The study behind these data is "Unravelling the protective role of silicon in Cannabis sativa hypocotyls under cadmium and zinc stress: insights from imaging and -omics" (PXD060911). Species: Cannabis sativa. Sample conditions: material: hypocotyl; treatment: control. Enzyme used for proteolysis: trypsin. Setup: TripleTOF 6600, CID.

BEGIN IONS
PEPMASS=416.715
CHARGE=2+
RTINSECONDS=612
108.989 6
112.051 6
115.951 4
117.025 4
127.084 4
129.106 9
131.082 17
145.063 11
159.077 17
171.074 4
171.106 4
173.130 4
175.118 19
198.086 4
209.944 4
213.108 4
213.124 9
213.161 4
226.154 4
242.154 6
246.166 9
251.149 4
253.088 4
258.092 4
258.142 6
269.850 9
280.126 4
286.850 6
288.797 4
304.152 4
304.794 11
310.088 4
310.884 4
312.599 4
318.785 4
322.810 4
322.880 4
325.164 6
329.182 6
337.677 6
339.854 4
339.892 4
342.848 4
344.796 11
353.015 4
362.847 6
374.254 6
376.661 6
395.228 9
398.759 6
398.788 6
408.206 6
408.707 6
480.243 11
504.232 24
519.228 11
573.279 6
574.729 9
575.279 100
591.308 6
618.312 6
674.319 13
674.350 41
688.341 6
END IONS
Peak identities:
175.118  y1
504.232  y4
575.279  y5
674.350  y6
337.677  y6++
159.077  b2
258.142  b3
329.182  b4
131.082  a2
408.206  precursor-NH3++
408.707  precursor-NH3++ 13C
Hits:
#1 SAVAEEAR [0.80]
#2 anything else [0.20]
Neutral mass: 831.415 Da